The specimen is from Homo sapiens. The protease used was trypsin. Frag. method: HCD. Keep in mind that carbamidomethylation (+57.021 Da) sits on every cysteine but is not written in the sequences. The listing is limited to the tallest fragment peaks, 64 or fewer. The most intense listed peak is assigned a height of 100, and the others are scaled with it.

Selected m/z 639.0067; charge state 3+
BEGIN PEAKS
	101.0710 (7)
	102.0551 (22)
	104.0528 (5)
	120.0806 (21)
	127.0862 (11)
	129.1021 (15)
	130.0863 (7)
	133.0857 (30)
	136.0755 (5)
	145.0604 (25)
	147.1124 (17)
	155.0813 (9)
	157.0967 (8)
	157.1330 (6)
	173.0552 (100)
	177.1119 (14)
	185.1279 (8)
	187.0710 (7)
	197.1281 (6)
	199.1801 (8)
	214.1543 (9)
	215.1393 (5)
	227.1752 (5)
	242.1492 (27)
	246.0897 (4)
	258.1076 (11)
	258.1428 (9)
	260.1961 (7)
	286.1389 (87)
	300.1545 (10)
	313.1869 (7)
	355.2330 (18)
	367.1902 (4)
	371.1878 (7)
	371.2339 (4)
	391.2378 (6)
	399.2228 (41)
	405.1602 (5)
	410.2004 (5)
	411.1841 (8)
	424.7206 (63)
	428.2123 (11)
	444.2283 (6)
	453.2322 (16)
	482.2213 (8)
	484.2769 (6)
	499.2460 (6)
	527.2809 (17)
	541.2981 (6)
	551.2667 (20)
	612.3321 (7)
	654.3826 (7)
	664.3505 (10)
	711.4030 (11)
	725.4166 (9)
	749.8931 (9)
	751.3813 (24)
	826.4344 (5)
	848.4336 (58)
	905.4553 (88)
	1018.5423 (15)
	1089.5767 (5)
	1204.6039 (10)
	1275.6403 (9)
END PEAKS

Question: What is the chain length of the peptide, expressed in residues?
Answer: It contains 17 residues.

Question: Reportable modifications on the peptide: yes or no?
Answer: Yes, it has carbamylation on the N-terminus.

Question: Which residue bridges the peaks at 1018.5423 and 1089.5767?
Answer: The observed gap, 71.0344, agrees with the residue mass of alanine (A), 71.0371.

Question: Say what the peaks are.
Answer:
m/z 173.0552: b1
m/z 905.4553: y8
m/z 286.1389: b2
m/z 424.7206: y7++
m/z 848.4336: y7
m/z 399.2228: b3
m/z 242.1492: internal LQ
m/z 145.0604: a1
m/z 751.3813: y6
m/z 102.0551: imm. E
m/z 551.2667: y4
m/z 355.2330: internal LLQ
m/z 527.2809: b4
m/z 147.1124: y1
m/z 453.2322: y8++
m/z 1018.5423: y9
m/z 129.1021: y1-H2O
m/z 428.2123: internal QLAD
m/z 711.4030: b6
m/z 127.0862: internal GP-CO
m/z 258.1076: internal ADA
m/z 1204.6039: y11
m/z 300.1545: internal LAD
m/z 664.3505: y5
m/z 1275.6403: y12
m/z 214.1543: internal LQ-CO
m/z 258.1428: a2
m/z 749.8931: y14-H2O++
m/z 155.0813: internal GP
m/z 185.1279: internal LA
m/z 199.1801: internal LL-CO
m/z 101.0710: imm. Q
m/z 260.1961: y2
m/z 130.0863: y1-NH3
m/z 187.0710: internal AD
m/z 313.1869: internal QLA
m/z 444.2283: y8-H2O++
m/z 157.1330: internal LA-CO
m/z 391.2378: y3
m/z 1089.5767: y10
m/z 227.1752: internal LL
m/z 826.4344: b7
m/z 405.1602: internal ICM
m/z 104.0528: imm. M
m/z 367.1902: y6-H2O++

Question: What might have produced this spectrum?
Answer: (+43.01)-ELLQLADALGPSICMLK
Assignment confidence: 99%

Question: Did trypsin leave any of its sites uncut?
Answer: No missed cleavages.

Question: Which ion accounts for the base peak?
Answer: m/z 173.0552: b1, the first residue (E), charge 1+.